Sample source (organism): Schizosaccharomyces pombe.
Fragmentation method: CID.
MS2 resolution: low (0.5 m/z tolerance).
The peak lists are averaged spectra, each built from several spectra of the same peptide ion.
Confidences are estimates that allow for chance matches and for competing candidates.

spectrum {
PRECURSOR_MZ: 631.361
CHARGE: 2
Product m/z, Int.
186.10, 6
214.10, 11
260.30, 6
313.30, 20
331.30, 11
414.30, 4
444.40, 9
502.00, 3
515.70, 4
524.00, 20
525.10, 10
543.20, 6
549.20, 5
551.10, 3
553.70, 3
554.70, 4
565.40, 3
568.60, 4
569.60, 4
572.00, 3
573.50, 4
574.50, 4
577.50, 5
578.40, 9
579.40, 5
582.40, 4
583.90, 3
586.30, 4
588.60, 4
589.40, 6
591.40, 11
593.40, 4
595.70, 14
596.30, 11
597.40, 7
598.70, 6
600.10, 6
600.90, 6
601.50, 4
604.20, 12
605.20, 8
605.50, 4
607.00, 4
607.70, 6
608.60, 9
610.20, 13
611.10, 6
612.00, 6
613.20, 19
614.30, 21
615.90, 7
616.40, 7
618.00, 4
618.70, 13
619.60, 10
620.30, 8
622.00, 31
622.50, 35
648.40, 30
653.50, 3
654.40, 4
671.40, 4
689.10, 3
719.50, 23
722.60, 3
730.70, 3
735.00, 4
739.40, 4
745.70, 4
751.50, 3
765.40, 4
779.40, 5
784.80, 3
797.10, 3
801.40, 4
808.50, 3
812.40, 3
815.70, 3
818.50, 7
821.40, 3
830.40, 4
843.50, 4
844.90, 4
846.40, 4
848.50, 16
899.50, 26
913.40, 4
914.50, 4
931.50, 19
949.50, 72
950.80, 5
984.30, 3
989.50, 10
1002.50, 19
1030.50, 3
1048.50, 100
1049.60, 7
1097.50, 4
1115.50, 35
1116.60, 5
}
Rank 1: NVVTEAGFIAIK - 99%
Molecular formula: C58H96N14O17
Calculated mass: 1260.7078 Da
Share of listed intensity explained: 53%
Backbone bonds with an ion: 10 of 11
Protein: Probable 26S proteasome subunit rpt4 (rpt4, O74445)
Residues: 344-355
Protein's organism: Schizosaccharomyces pombe
Order not shown by the fragments: N1-V2
Assigned peaks: [(186.10, "a2"), (214.10, "b2"), (260.30, "y2"), (313.30, "b3 or y3-H2O"), (331.30, "y3"), (414.30, "b4"), (444.40, "y4"), (543.20, "b5"), (591.40, "y5"), (596.30, "b6-H2O"), (614.30, "b6"), (622.50, "precursor-H2O 2+"), (648.40, "y6"), (654.40, "b7-NH3"), (671.40, "b7"), (719.50, "y7"), (801.40, "b8-NH3"), (818.50, "b8"), (848.50, "y8"), (913.40, "b9-H2O"), (914.50, "b9-NH3"), (931.50, "b9"), (949.50, "y9"), (1002.50, "b10"), (1048.50, "y10"), (1049.60, "y10 iso1"), (1097.50, "b11-H2O"), (1115.50, "b11"), (1116.60, "b11 iso1")]